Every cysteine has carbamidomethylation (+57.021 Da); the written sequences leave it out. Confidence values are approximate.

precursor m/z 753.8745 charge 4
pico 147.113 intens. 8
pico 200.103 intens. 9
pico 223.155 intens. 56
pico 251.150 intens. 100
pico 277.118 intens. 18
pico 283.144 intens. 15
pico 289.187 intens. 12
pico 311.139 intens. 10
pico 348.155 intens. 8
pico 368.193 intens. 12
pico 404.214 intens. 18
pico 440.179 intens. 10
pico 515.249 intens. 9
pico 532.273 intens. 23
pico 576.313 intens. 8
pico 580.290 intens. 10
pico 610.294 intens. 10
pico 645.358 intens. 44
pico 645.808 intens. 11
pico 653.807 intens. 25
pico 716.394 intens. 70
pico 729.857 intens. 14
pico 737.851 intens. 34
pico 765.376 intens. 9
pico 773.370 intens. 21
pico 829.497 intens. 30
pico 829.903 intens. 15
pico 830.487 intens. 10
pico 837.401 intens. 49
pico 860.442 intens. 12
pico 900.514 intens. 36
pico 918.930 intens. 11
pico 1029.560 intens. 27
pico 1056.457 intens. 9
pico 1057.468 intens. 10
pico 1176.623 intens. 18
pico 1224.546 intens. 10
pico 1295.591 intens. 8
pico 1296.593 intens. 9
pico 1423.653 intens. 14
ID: HLPLDFHPMAM(ox)PAAQYFEAIALQDAAK (confidence 0.90) or HLPLDFHPM(ox)AMPAAQYFEAIALQDAAK (confidence 0.10)
The peaks do not settle the modification site.
Modified residues: oxidation on M11
Elemental formula: C138H206N34O38S2
Calculated mass: 3011.4674 Da
Precursor error: +0.5 ppm
Share of listed intensity explained: 82%
Protein's organism: Bdellovibrio bacteriovorus
Peak annotations (top candidate):
* 147.113 = y1
* 200.103 = int AQ
* 223.155 = a2
* 251.150 = b2
* 277.118 = int FE
* 283.144 = int YF-CO
* 289.187 = y3
* 311.139 = int YF
* 348.155 = int FEA
* 368.193 = int PAAQ
* 404.214 = y4
* 440.179 = int YFE
* 515.249 = y5-NH3
* 532.273 = y5
* 576.313 = b5
* 580.290 = b10++
* 610.294 = int PLDFH
* 645.358 = y6
* 653.807 = b11++
* 716.394 = y7
* 737.851 = b13++
* 773.370 = b14++
* 837.401 = b15++
* 860.442 = b7
* 900.514 = y9
* 918.930 = b16++
* 1029.560 = y10
* 1176.623 = y11

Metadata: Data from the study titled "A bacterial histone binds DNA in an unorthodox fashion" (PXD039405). Sample details: organism: Bdellovibrio bacteriovorus; material: cells; extract: whole cell extract; method: Q Exactive, HCD, 120 min gradient. Digestion was done with trypsin. Fragmented by HCD.